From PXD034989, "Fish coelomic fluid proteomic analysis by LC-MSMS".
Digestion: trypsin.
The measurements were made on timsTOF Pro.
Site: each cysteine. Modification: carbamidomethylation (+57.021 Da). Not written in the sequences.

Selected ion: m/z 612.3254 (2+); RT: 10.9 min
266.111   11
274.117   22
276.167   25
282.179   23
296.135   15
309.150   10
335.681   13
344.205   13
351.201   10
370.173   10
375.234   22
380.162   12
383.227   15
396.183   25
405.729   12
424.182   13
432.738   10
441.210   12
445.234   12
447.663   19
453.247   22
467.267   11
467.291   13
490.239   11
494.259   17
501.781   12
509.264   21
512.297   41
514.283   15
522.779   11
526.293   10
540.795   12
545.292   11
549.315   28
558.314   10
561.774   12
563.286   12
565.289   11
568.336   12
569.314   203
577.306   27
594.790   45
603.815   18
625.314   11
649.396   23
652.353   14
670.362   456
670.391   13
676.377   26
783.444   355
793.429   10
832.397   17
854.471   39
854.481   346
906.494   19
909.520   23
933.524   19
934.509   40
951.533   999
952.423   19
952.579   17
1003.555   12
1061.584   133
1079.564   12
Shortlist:
* SGQPALTGHVTR, secure
Molecular formula: C51H86N18O17
Calculated monoisotopic mass: 1222.6418 Da
Intensity explained: 81%
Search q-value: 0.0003
Observed mass: 1222.636 Da
Peak labels: y2 = 276.167 | y3 = 375.234 | y4 = 512.297 | y5 = 569.314 | y6 = 670.362 | y6++ = 335.681 | y7 = 783.444 | y8 = 854.481 | y9 = 951.533 | b4 = 370.173 | b5 = 441.210 | y6-H2O = 652.353 | y9-H2O = 933.524 | y9-NH3 = 934.509 | y9-H2O++ = 467.267 | y10-H2O = 1061.584 | b5-NH3 = 424.182 | b9-NH3 = 832.397 | parent-NH3++ = 603.815 | int. PAL = 282.179 | int. TGH = 296.135 | int. PALT = 383.227 | int. PALTGH = 577.306